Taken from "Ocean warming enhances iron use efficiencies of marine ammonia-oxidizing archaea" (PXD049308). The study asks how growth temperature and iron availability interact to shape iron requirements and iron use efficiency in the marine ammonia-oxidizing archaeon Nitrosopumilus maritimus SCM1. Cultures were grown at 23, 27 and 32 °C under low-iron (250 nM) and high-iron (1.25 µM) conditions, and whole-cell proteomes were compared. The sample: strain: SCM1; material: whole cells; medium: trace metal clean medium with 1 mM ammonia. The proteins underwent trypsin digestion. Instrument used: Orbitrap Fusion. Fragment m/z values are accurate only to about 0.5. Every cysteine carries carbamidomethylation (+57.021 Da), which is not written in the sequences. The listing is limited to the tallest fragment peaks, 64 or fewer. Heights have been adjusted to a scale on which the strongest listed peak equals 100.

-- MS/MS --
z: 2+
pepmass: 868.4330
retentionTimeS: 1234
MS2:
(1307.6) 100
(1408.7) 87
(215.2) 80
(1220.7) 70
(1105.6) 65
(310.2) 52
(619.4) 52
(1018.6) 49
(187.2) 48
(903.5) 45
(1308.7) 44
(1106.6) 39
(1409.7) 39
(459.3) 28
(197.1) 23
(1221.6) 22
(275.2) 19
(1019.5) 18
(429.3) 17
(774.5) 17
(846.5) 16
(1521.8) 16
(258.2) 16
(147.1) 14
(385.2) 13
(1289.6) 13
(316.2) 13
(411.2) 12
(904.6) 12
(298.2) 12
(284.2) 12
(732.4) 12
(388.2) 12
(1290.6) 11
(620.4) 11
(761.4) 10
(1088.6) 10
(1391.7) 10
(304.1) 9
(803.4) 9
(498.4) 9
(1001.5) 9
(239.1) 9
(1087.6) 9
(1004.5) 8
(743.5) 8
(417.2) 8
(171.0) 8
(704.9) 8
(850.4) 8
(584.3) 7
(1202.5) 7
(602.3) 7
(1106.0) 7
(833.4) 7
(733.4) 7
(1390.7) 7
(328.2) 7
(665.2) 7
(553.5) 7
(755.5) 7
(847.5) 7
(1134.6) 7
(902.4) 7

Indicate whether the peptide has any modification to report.
Negative.

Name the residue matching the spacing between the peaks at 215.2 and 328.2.
Peak-to-peak difference 113.0; matches leucine or isoleucine (L/I), residue mass 113.1.

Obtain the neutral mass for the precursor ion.
Applying (m/z − 1.00728) × 2 yields 1734.851 Da.

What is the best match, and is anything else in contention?
ITITSDSDGNICALQK - very high, 99%

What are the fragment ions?
147.1 is y1, 275.2 is y2, 388.2 is y3, 459.3 is y4, 619.4 is y5, 732.4 is y6, 846.5 is y7, 903.5 is y8, 1018.6 is y9, 1105.6 is y10, 553.5 is y10^2, 1220.7 is y11, 1307.6 is y12, 1408.7 is y13, 704.9 is y13^2, 1521.8 is y14, 761.4 is y14^2, 215.2 is b2, 328.2 is b3, 429.3 is b4, 833.4 is b8, 1004.5 is b10, 258.2 is y2-NH3, 602.3 is y5-NH3, 1001.5 is y9-NH3, 1087.6 is y10-H2O, 1088.6 is y10-NH3, 1202.5 is y11-H2O, 1289.6 is y12-H2O, 1390.7 is y13-H2O, 197.1 is b2-H2O, 310.2 is b3-H2O, 411.2 is b4-H2O, 498.4 is b5-H2O, 187.2 is a2, 620.4 is y5 iso1, 733.4 is y6 iso1, 847.5 is y7 iso1, 904.6 is y8 iso1, 1019.5 is y9 iso1, 1221.6 is y11 iso1, 1290.6 is y12-H2O iso1, 1308.7 is y12 iso1, 1409.7 is y13 iso1

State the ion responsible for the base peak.
The peak at m/z 1307.6 comes from y12, that is, the last 12 residues (SDSDGNICALQK), charge 1+.

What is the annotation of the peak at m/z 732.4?
At m/z 732.4 the ion is y6, which denotes the last 6 residues (ICALQK), charge 1+.